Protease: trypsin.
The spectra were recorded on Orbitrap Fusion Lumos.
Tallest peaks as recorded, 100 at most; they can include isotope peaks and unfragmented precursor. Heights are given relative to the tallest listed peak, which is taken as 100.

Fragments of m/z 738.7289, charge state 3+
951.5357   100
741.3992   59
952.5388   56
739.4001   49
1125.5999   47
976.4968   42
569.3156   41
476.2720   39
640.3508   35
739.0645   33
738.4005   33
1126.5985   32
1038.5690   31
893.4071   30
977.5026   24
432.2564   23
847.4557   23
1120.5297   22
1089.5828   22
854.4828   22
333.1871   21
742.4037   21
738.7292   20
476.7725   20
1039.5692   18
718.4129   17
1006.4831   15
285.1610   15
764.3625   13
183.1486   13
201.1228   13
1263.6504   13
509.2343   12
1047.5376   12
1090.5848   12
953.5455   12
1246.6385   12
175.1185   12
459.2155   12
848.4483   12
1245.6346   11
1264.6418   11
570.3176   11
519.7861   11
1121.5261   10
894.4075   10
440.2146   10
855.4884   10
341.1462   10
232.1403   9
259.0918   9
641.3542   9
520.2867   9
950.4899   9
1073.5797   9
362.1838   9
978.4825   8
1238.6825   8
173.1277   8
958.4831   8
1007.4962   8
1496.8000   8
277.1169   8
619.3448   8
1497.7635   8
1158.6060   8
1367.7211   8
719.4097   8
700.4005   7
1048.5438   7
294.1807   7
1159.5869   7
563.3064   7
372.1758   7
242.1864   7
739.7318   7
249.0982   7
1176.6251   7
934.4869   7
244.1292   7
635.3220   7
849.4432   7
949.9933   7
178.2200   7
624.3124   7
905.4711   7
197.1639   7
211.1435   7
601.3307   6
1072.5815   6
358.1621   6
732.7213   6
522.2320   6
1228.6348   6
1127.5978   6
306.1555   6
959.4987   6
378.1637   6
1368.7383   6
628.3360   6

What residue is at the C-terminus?
Arginine (R)

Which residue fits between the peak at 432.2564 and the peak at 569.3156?
It works out to 137.0592, which fits histidine (H) (residue mass 137.0589).

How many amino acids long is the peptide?
Residues: 20.

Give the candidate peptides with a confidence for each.
KLFETVEELSSPLTAHVTGR, probability 0.99

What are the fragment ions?
y1 at 175.1185, y2 at 232.1403, y3 at 333.1871, y4 at 432.2564, y5 at 569.3156, y5++ at 285.1610, y6 at 640.3508, y7 at 741.3992, y8 at 854.4828, y9 at 951.5357, y9++ at 476.2720, y10 at 1038.5690, y10++ at 519.7861, y11 at 1125.5999, y11++ at 563.3064, y12 at 1238.6825, y13 at 1367.7211, b2 at 242.1864, b5 at 619.3448, b6 at 718.4129, b7 at 847.4557, b8 at 976.4968, b9 at 1089.5828, b11 at 1263.6504, y18-NH3++ at 978.4825, b5-H2O at 601.3307, b6-H2O at 700.4005, b8-H2O at 958.4831, b10-H2O at 1158.6060, b10-NH3 at 1159.5869, b11-H2O at 1245.6346, p-H2O+++ at 732.7213, p+++ at 738.7292, int TV-CO at 173.1277, int PL-CO at 183.1486, int TV at 201.1228, int PL at 211.1435, int EE at 259.0918, int FE at 277.1169, int VEE at 358.1621, int EEL at 372.1758, int FET at 378.1637, int PLTAH at 520.2867, y9++ iso1 at 476.7725, y5 iso1 at 570.3176, y6 iso1 at 641.3542, b6 iso1 at 719.4097, p+++ iso1 at 739.0645, p+++ iso2 at 739.4001, p+++ iso3 at 739.7318, y7 iso1 at 742.4037, y8 iso1 at 855.4884, y9 iso1 at 952.5388, y9 iso2 at 953.5455, b8 iso1 at 977.5026, y10 iso1 at 1039.5692, b9 iso1 at 1090.5848, y11 iso1 at 1126.5985, y11 iso2 at 1127.5978, b11-H2O iso1 at 1246.6385

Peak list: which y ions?
y1, y2, y3, y4, y5, y6, y7, y8, y9, y10, y11, y12 and y13.

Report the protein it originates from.
Retinoid isomerohydrolase (RPE65, Q16518), residues 14 to 33.

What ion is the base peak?
m/z 951.5357 is due to y9, that is, the last 9 residues (PLTAHVTGR), charge 1+.

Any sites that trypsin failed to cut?
Missed cleavages: 1; C-terminal to K1.